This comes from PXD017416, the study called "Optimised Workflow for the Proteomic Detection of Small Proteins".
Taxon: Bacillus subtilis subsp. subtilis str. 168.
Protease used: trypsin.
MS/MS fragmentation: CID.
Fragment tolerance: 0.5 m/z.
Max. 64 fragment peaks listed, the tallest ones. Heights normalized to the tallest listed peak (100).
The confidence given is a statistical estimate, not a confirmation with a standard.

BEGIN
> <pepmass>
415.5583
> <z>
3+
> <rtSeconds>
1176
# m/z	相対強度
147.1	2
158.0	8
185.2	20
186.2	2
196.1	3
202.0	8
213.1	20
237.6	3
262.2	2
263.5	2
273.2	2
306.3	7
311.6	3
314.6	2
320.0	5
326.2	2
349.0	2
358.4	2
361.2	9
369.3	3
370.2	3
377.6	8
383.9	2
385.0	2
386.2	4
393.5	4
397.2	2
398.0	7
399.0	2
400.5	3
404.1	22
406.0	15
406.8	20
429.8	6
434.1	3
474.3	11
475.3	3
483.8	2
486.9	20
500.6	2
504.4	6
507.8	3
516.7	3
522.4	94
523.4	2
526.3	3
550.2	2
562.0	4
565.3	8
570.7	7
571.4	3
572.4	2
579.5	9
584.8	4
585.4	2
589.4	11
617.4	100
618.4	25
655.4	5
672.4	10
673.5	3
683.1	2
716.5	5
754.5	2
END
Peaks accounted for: y9(2+) (522.4), b2-17 or b4-18(2+) (185.2), y8(2+) (486.9), y4 (474.3), y5 (589.4), y3 (361.2), y10(2+) (579.5), b7-18(2+) or b7-17(2+) (377.6), b2 (202.0), y7(2+) (429.8), y4 isotope (475.3), y2 (262.2), y1 (147.1)
Proposed sequence: SNANRLDLVDK, almost certain, 99%
Mods: none
Calculated monoisotopic mass: 1243.6521 Da
Cleavages seen: 9 of 10
Cleavage: one end was not made by the enzyme
Residues the ladder does not order: R5-L6